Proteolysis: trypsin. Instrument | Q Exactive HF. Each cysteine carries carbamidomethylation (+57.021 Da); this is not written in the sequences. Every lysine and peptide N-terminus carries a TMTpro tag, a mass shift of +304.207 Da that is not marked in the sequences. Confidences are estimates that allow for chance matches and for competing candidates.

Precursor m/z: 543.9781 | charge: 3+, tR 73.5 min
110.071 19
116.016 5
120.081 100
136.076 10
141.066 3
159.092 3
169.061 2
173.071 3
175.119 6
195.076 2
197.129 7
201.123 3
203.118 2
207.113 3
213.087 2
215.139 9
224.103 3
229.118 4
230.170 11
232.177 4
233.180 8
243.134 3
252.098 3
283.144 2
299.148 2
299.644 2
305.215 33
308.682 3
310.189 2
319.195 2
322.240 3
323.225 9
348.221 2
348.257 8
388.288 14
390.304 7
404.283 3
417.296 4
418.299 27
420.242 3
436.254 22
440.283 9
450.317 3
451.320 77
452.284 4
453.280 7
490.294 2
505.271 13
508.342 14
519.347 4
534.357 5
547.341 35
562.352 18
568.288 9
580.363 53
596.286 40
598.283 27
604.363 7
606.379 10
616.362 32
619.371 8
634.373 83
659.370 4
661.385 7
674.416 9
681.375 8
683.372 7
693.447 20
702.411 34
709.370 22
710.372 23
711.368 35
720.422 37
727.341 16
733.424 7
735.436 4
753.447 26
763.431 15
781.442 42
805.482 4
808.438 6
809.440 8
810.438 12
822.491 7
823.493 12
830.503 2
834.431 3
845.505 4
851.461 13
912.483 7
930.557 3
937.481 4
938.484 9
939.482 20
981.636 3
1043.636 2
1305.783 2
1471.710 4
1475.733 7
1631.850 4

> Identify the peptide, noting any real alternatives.
MCLVEIEK
Probability: 99%

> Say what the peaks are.
y1 = 451.320 | y2 = 580.363 | b2 = 596.286 | whole tag = 305.215 | b1 = 436.254 | b3 = 709.370 | y3 = 693.447 | y2-H2O = 562.352 | a2 = 568.288 | a3 = 681.375 | y4 = 822.491 | b4 = 808.438 | b5 = 937.481